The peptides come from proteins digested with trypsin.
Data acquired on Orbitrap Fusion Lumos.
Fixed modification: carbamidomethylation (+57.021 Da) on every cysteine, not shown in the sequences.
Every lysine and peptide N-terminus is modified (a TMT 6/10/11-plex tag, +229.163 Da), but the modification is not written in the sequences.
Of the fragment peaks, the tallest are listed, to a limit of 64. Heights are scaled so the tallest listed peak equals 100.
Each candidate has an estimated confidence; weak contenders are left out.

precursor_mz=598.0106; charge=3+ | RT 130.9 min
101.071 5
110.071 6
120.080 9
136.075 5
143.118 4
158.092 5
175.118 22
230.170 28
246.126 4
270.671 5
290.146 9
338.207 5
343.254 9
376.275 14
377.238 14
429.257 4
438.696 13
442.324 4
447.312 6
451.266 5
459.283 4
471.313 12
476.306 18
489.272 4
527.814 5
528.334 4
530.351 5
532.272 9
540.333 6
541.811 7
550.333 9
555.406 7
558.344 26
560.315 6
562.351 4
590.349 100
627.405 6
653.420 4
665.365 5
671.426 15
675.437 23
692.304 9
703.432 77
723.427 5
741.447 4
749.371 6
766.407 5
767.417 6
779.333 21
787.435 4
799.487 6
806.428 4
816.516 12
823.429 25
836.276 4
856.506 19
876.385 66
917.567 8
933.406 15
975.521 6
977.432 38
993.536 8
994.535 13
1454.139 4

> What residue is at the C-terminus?
That is arginine (R).

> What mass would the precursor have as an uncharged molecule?
Take the m/z, subtract 1.00728, multiply what remains by 3, and you get 1791.010 Da.

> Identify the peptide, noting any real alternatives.
1. LQSLQGIGTDVYLR 99%

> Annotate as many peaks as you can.
175.118 y1
451.266 y3
550.333 y4
665.365 y5
766.407 y6
823.429 y7
993.536 y9
343.254 b1
471.313 b2
558.344 b3
671.426 b4
799.487 b5
856.506 b6
158.092 y1-NH3
975.521 y9-H2O
540.333 b3-H2O
653.420 b4-H2O
530.351 a3
101.071 imm(Q)
136.075 imm(Y)
230.170 tag ion